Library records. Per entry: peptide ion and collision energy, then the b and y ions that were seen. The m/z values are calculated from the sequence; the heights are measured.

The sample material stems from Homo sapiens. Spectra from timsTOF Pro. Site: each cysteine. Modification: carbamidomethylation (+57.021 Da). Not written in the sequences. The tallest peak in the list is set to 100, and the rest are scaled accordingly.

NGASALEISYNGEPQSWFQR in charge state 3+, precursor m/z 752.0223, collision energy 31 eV
401.18:11.8[b5]  450.25:13.6[y3]  474.74:25.2[y7 2+]  624.79:16.0[y10 2+]  636.33:19.0[y4]  643.30:4.0[b7]  723.36:10.6[y5]  756.39:100.0[b8]  927.44:24.8[y15 2+]  948.47:12.4[y7]
962.96:5.8[y16 2+]  1077.51:9.0[y8]  1134.53:12.0[y9]  1248.58:4.6[y10]

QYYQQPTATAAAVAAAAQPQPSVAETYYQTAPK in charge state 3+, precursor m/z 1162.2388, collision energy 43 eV
840.42:100.0[y15 2+]  939.97:57.1[y17 2+]  975.48:76.9[y18 2+]  1679.83:30.8[y15]

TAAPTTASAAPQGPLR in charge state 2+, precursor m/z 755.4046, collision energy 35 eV
244.13:91.3[b3]  341.18:41.5[b4]  385.26:33.3[y3]  442.23:56.3[b5]  442.28:63.4[y4]  543.28:68.8[b6]  570.34:35.5[y5]  614.31:50.3[b7]  667.39:100.0[y6]  701.35:26.8[b8]
738.43:48.1[y7]  772.38:60.1[b9]  809.46:79.8[y8]  843.42:26.2[b10]  896.49:82.5[y9]  967.53:33.9[y10]  1068.58:24.0[y11]  1169.63:31.7[y12]  1266.68:49.7[y13]  1337.72:31.2[y14]

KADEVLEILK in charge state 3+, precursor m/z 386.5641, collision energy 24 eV
260.20:100.0[y2]  308.21:49.5[y5 2+]  315.17:54.1[b3]  373.28:72.7[y3]  393.21:20.1[b7 2+]  444.21:46.4[b4]  502.32:89.7[y4]  515.29:55.2[y9 2+]  543.28:67.5[b5]  615.41:45.4[y5]
656.36:42.3[b6]  785.40:27.3[b7]  898.49:32.0[b8]

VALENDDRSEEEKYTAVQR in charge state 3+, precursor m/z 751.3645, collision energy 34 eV
303.18:30.2[y2]  402.25:45.6[y3]  413.24:32.8[b4]  473.28:48.7[y4]  497.77:36.9[y8 2+]  562.29:24.1[y9 2+]  574.33:59.0[y5]  629.78:41.0[b11 2+]  694.30:73.3[b12 2+]  737.39:100.0[y6]
748.38:95.9[y12 2+]  757.34:26.1[b7]  805.89:42.0[y13 2+]  839.88:55.4[b14 2+]  863.41:25.6[y14 2+]  865.49:26.7[y7]  890.41:64.1[b15 2+]  913.44:25.6[b8]  920.43:48.7[y15 2+]  984.95:43.6[y16 2+]
994.53:4.6[y8]  1041.49:22.6[y17 2+]  1077.01:40.5[y18 2+]  1123.57:25.6[y9]  1129.51:65.6[b10]  1252.62:24.6[y10]  1258.55:32.3[b11]

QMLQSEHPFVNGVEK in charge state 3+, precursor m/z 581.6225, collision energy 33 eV
276.16:61.0[y2]  373.19:63.1[b3]  432.25:48.9[y4]  445.24:71.6[y8 2+]  501.25:51.8[b4]  546.29:53.9[y5]  645.36:23.4[y6]  685.84:63.1[y12 2+]  742.38:58.2[y13 2+]  792.43:49.6[y7]
889.48:100.0[y8]  1026.54:23.4[y9]

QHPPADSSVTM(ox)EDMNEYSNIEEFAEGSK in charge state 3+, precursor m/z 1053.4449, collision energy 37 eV
420.21:33.0[y4]  491.25:75.6[y5]  638.31:82.6[y6]  646.29:17.4[b6]  767.36:19.1[y7]  771.81:68.7[b14 2+]  893.36:62.6[b16 2+]  896.40:31.3[y8]  919.43:30.4[b9]  974.89:100.0[b17 2+]
1123.53:40.0[y10]  1131.97:29.6[b20 2+]  1373.62:51.3[y12]  1616.71:28.7[y14]

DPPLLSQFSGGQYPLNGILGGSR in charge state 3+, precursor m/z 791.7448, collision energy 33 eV
376.19:95.2[y4]  659.38:98.8[y7]  738.38:67.5[y15 2+]  773.43:90.4[y8]  898.47:100.0[b8]  983.56:67.5[y10]  1227.60:69.9[b12]  1390.66:60.3[b13]

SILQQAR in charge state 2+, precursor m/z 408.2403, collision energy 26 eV
246.16:92.4[y2]  374.21:74.3[y3]  442.27:99.0[b4]  502.27:76.2[y4]  615.36:100.0[y5]

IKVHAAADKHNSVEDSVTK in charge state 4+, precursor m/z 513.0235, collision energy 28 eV
248.16:100.0[y2]  434.26:89.1[y4]  549.29:60.5[y5]  549.35:76.5[b5]  558.27:60.5[y10 2+]  678.33:35.3[y6]  691.42:58.0[b7]  715.35:81.5[y13 2+]  750.87:74.8[y14 2+]  777.40:21.0[y7]
786.39:70.6[y15 2+]  806.45:19.3[b8]  851.93:59.7[b16 2+]  864.43:38.6[y8]  978.47:49.6[y9]  1115.53:35.3[y10]